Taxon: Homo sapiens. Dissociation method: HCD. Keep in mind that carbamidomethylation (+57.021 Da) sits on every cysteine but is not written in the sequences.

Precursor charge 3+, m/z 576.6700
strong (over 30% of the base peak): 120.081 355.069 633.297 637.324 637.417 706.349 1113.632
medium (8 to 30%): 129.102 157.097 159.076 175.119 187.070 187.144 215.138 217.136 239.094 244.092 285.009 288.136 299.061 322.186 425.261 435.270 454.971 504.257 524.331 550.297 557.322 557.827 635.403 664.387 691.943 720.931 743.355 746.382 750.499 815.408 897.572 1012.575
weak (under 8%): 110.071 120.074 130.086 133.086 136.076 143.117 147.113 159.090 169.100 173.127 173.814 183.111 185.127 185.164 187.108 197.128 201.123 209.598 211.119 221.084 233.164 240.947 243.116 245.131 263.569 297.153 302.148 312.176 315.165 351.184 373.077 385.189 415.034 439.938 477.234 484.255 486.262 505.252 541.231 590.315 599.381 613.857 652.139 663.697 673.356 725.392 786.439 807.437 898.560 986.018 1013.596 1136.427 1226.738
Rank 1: VGMLTITDFILVLHR
Match confidence: 90%
Mods: none; Formula: C80H134N20O20S; Mass error: +4.5 ppm; Bonds covered: 13 of 14; Taxon: Homo sapiens; Residues the ladder does not order: V1-G2
Assignments: y1 175.119; y2 312.176; y3 425.261; y4 524.331; y5 637.417; y6 750.499; y7 897.572; y8 1012.575; y9 1113.632; y9²⁺ 557.322; y10 1226.738; y10²⁺ 613.857; y11²⁺ 664.387; y12²⁺ 720.931; y13²⁺ 786.439; b2 157.097; b3 288.136; b5-H2O 484.255; a2 129.102; int(ITDF) 477.234; H immonium 110.071; F immonium 120.081; y9²⁺ iso1 557.827